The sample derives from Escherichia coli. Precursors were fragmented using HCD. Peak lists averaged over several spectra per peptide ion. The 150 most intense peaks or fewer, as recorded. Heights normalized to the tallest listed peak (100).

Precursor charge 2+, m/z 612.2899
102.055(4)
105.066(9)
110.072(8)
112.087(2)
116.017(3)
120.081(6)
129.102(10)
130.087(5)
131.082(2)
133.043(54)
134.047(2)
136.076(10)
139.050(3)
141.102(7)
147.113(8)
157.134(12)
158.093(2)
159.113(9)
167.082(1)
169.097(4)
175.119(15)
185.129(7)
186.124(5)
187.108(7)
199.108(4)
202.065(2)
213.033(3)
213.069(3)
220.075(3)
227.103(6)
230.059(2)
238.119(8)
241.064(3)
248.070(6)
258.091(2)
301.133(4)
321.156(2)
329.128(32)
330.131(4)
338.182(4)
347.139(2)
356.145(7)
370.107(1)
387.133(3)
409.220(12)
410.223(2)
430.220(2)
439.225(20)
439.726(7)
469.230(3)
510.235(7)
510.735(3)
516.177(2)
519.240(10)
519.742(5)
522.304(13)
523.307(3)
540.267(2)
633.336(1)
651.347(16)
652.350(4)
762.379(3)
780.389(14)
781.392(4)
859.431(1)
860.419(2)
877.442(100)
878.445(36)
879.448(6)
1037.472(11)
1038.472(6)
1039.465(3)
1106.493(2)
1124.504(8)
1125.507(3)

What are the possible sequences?
VSC[Carbamidomethyl]PEEIAYR
Posterior probability: 99%
Alternatives: n/a

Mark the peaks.
y7: 877.44
imm. C(cam): 133.04
y7 13C: 878.45
b3-18: 329.13
y7(2+): 439.23
y5: 651.35
y1: 175.12
y6: 780.39
y4: 522.30
internal IA-28: 157.13
y3: 409.22
y8: 1037.47
y8(2+): 519.24
imm. Y: 136.08
a2: 159.11
y9: 1124.50
y8-18(2+): 510.24
y7(2+) 13C: 439.73
internal PEE: 356.15
b2: 187.11
internal IA: 185.13
internal SC[Carbamidomethyl]: 248.07
y7 13C2: 879.45
internal PE: 227.10
y8 13C: 1038.47
y8(2+) 13C: 519.74
y2: 338.18
b2-18: 169.10
y6 13C: 781.39
y5 13C: 652.35
imm. E: 102.06
internal PE-28: 199.11
b3-18 13C: 330.13
y8-18(2+) 13C: 510.74
y9 13C: 1125.51
internal C[Carbamidomethyl]PE: 387.13
y4 13C: 523.31
y8 13C2: 1039.47
internal SC[Carbamidomethyl]-28: 220.08
y6-18: 762.38
internal PEEI: 469.23
y7-17: 860.42
internal SC[Carbamidomethyl]-18: 230.06
internal C[Carbamidomethyl]P: 258.09
b3: 347.14
internal PEEIA: 540.27
y3 13C: 410.22
y1-17: 158.09
y7-18(2+): 430.22
y2-17: 321.16
imm. R-17: 112.09
imm. C(cam) 13C: 134.05
y9-18: 1106.49
internal C[Carbamidomethyl]PEE: 516.18
y7-18: 859.43
y5-18: 633.34

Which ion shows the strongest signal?
Ion: y7. m/z: 877.442. Corresponds to the last 7 residues (PEEIAYR), charge 1+.

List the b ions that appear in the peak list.
b2 and b3.

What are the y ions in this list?
y1, y2, y3, y4, y5, y6, y7, y8 and y9.

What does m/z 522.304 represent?
The annotation at m/z 522.304 is y4, which stands for the last 4 residues (IAYR), charge 1+.